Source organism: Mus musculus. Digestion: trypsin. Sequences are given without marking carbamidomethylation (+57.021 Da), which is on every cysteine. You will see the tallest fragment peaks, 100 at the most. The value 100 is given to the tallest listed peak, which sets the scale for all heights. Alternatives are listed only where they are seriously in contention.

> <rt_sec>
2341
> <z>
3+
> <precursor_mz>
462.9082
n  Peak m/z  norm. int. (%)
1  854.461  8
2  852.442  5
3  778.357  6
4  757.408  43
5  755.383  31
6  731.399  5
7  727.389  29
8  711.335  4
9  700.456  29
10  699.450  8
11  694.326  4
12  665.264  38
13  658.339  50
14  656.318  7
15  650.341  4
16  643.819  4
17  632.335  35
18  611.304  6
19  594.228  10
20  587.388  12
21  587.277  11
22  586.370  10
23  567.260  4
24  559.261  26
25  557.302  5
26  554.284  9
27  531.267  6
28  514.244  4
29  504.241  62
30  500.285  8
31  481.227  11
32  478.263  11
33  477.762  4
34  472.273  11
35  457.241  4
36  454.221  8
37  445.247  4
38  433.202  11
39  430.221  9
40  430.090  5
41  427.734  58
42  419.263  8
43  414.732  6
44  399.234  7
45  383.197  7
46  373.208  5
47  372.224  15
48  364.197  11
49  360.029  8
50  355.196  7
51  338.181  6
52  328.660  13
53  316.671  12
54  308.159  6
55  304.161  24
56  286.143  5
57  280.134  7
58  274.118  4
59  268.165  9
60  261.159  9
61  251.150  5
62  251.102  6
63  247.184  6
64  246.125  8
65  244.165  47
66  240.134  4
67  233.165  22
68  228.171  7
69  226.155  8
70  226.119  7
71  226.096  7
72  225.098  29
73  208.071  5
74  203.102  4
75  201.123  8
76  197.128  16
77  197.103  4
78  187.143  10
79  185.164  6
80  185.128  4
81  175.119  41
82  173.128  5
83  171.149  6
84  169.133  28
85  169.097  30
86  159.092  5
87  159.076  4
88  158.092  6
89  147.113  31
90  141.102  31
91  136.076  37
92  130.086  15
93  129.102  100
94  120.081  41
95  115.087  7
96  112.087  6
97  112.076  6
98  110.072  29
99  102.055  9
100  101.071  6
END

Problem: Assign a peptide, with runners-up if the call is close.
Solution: SWREPVKAEER
Posterior probability: 99%

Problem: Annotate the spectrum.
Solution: y4 504.24, y1 175.12, y5 632.34, b6 755.38, a6 727.39, b4 559.26, y2 304.16, b5++ 328.66, y5++ 316.67, y3 433.20, b3 430.22, imm. E 102.06, a2 246.13, b5 656.32, b4++ 280.13, imm. R-NH3 112.09, y7++ 414.73, y5-NH3++ 308.16, a4 531.27, y1-NH3 158.09, y9++ 557.30, imm. W 159.09, y6 731.40, b8++ 477.76, y10++ 650.34, b2 274.12
Apparently also in the isolation window: APVADVEPK [z=2] - y1 147.11, b2 169.10, y2 244.17, b3 268.17, y3 373.21, y4 472.27, y6 658.34, y7 757.41, y8 854.46